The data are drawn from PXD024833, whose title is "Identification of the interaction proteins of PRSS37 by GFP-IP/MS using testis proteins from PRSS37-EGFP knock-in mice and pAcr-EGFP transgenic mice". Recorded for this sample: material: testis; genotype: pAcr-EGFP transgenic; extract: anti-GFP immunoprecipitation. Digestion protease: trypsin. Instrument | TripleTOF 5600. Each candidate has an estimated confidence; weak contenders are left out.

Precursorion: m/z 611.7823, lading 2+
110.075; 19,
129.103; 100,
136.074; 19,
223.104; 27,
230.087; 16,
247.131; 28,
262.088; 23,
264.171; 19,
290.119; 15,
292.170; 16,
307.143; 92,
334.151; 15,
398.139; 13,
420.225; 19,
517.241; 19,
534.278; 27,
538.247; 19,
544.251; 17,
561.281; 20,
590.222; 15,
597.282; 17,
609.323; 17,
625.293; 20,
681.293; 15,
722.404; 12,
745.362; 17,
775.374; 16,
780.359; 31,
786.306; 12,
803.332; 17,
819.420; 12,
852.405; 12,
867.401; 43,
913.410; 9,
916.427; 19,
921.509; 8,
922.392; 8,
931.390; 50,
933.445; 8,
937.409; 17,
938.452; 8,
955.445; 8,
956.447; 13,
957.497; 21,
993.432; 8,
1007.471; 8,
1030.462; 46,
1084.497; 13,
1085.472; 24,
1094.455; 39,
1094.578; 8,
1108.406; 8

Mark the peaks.
307.14: y2
420.23: y3
534.28: y4
681.29: y5
931.39: y7
1094.46: y8
292.17: b2
803.33: b6
916.43: b7
129.10: y1-H2O
290.12: y2-NH3
517.24: y4-NH3
867.40: y7-CH4SO
1030.46: y8-CH4SO
625.29: b5-CH4SO
786.31: b6-NH3
264.17: a2
398.14: internal SYM[+15.9949]
136.07: Imm-Y

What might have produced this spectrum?
  KYSYM[+15.9949]NIC[+57.0215]K	0.99